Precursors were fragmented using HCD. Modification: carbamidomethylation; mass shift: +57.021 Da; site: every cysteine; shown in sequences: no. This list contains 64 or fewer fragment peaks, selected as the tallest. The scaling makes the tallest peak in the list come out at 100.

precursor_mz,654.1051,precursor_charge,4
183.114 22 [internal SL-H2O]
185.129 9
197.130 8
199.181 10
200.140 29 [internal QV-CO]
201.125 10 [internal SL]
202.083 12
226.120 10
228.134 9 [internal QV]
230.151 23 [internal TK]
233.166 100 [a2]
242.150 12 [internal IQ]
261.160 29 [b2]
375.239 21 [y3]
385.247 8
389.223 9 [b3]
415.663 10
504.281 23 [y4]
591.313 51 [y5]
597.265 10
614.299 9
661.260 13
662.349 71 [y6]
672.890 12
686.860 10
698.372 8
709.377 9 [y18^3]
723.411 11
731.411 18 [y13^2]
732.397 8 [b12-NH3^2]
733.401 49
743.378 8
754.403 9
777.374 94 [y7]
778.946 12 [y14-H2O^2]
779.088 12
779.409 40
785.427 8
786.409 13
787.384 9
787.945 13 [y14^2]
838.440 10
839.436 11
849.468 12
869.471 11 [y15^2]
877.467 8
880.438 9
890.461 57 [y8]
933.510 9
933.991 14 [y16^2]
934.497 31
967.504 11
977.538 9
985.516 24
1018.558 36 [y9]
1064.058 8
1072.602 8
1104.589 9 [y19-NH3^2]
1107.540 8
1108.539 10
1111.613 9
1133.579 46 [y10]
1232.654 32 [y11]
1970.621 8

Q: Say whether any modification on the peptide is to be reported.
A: None.

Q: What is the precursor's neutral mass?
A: By the relation M = (m/z − 1.00728) × 4, M is 2612.391 Da.

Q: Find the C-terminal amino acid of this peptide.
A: R, that is, arginine.

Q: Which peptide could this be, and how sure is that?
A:
1. FIQVMKEYLTKVDKLDASESLR | near certain, 99%

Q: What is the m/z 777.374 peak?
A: mz=777.374; ion=y7; description=the last 7 residues (DASESLR), charge 1+

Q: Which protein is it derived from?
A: Clathrin heavy chain 1 (CLTC, Q00610), residues 1599 to 1620.

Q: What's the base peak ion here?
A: mz=233.166; ion=a2; description=the first 2 residues (FI), charge 1+, minus CO